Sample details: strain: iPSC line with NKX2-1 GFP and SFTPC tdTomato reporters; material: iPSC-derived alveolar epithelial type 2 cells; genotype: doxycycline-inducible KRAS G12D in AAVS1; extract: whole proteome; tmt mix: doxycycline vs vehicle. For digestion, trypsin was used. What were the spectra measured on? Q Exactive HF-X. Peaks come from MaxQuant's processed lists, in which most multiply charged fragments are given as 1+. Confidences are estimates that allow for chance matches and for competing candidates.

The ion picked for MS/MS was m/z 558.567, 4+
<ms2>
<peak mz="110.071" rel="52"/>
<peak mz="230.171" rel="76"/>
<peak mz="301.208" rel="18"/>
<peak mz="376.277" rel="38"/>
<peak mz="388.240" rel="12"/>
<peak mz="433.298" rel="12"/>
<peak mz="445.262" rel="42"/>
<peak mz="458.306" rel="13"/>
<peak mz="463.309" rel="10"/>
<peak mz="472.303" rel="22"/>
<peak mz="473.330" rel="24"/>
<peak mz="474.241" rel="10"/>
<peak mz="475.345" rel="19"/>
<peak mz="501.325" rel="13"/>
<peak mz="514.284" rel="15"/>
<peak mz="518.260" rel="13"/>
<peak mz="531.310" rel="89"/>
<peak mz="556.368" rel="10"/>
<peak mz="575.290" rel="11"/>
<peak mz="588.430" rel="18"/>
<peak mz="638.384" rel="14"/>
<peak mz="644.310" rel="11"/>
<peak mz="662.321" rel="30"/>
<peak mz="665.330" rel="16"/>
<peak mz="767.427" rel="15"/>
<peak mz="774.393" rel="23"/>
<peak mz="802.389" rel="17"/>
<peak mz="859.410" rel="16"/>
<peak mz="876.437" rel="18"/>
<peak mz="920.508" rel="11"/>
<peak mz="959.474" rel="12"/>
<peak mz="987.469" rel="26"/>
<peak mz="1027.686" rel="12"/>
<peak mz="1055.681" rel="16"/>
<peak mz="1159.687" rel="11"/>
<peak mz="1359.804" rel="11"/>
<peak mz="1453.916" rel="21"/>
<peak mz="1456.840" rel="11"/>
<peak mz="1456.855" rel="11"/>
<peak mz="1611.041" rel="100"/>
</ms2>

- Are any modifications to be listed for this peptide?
  Yes. Modification entry: a TMT 6/10/11-plex tag on the N-terminus, a TMT 6/10/11-plex tag on K10 and a TMT 6/10/11-plex tag on K14.

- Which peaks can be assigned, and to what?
  110.071 Imm-H
230.171 tag ion
376.277 y1
463.309 y2
474.241 b2
575.290 b3
644.310 b4-H2O
662.321 b4
1159.687 y6
1359.804 y8
1456.855 y9

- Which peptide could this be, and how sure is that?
  [TMT6plex]-EDTSLPSLSK[TMT6plex]DHSK[TMT6plex]
Assignment confidence: 99%

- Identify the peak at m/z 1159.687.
  That's y6 at m/z 1159.687, in other words the last 6 residues (SKDHSK), charge 1+.

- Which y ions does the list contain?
  y1, y2, y6, y8 and y9.

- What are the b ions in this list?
  b2, b3 and b4.

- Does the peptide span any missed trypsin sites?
  1 (after K10).